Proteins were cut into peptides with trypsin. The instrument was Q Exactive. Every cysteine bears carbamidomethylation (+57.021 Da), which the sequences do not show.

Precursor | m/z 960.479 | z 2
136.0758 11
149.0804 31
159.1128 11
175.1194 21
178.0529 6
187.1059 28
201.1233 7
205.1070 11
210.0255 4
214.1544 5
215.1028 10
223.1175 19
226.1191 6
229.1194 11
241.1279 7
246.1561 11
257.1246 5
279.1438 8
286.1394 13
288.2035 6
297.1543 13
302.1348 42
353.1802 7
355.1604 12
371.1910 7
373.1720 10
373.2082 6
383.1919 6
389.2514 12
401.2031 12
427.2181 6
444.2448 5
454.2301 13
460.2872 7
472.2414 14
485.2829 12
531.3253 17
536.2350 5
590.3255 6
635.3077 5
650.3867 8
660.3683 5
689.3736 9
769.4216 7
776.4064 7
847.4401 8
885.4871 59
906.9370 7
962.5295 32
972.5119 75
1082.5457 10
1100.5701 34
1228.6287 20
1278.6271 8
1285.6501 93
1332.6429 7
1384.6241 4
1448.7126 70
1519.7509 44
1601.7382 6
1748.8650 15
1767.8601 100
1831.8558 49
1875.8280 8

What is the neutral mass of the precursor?
First m/z − 1.00728, then × 2: 1918.943 Da.

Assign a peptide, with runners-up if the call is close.
SVDVAYGQQSPQEAATIR 0.99

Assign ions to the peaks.
- 136.08: Y immonium
- 159.11: a2
- 175.12: y1
- 187.11: b2
- 215.10: internal VD
- 226.12: internal PQ
- 257.12: internal QQ
- 286.14: internal DVA
- 288.20: y2
- 302.13: b3
- 355.16: internal PQE
- 373.17: internal EAAT
- 373.21: a4
- 383.19: b4-H2O
- 389.25: y3
- 401.20: b4
- 444.24: a5
- 454.23: b5-H2O
- 460.29: y4
- 472.24: b5
- 531.33: y5
- 635.31: b6
- 660.37: y6
- 885.49: y8
- 972.51: y9
- 1100.57: y10
- 1228.63: y11
- 1285.65: y12
- 1448.71: y13
- 1519.75: y14